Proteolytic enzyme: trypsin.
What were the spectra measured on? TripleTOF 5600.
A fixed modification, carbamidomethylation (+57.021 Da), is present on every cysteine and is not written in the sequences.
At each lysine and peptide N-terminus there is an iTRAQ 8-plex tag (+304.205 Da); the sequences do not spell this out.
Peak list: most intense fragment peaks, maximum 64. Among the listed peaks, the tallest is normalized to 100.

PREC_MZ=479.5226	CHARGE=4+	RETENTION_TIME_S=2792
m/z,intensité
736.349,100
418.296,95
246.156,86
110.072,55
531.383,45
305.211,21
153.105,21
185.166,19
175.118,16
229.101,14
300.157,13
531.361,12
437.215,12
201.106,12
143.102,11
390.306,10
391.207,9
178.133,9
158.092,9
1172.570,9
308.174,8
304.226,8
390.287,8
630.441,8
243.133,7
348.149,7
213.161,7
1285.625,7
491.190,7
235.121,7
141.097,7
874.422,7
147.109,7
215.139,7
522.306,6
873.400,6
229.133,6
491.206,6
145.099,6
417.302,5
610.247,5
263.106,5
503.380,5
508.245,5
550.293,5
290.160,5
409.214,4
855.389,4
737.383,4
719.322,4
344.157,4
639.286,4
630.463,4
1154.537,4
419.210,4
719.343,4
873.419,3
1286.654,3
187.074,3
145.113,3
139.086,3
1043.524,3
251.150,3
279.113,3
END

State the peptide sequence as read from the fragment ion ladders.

The neutral mass of the precursor (m/z 479.5226, 4+) is 1914.061 Da.

Starting from water plus a proton (19.018), the y series reads from the C-terminus:
y1 175.118: +156.100 = R
y2 246.156: +71.038 = A
y4 508.245: +262.089 = a gap consistent with D + F, or M + M
y5 639.286: +131.041 = M
y6 736.349: +97.063 = P
y7 873.400: +137.051 = H
y9 1043.524: +170.124 = a gap consistent with A + V, or G + L/I
y10 1172.570: +129.046 = E
From the end of the y ladder to the whole peptide (MH+): 742.50 = a stretch that the mass alone does not identify

From a start of one proton (1.007), the b ions read from the N-terminal end:
b1 418.296: +417.289 = L/I with the terminal +304.21
b2 531.383: +113.087 = L/I
b3 630.441: +99.058 = V

From b 630.441, y 1172.570 and the neutral mass: 113.06 = L/I

Reading, N- to C-terminus: LLVLE<gap 170.124>HPM<gap 262.089>AR (unresolved stretches are given as masses). Mass does not tell L from I, so L stands for either.

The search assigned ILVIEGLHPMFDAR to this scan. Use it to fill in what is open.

The gap of 170.124 is GL, calculated 170.106.
The gap of 262.089 is FD, calculated 262.095.
The whole peptide comes to 1914.070 Da, against 1914.061 measured.

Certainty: high, 99%
Identified fragments: 175.118 [y1] | 246.156 [y2] | 508.245 [y4] | 639.286 [y5] | 736.349 [y6] | 873.400 [y7] | 1043.524 [y9] | 1172.570 [y10] | 1285.625 [y11] | 418.296 [b1] | 531.383 [b2] | 630.441 [b3] | 158.092 [y1-17] | 229.133 [y2-17] | 344.157 [y3-17] | 719.322 [y6-17] | 855.389 [y7-18] | 1154.537 [y10-18] | 390.306 [a1] | 503.380 [a2] | 185.166 [internal LV-28] | 201.106 [internal PM-28] | 213.161 [internal LV] | 215.139 [internal IE-28] | 229.101 [internal PM] | 235.121 [internal HP] | 243.133 [internal IE] | 251.150 [internal LH] | 279.113 [internal MF] | 300.157 [internal IEG] | 437.215 [internal EGLH] | 110.072 [imm(H)] | 305.211 [tag ion]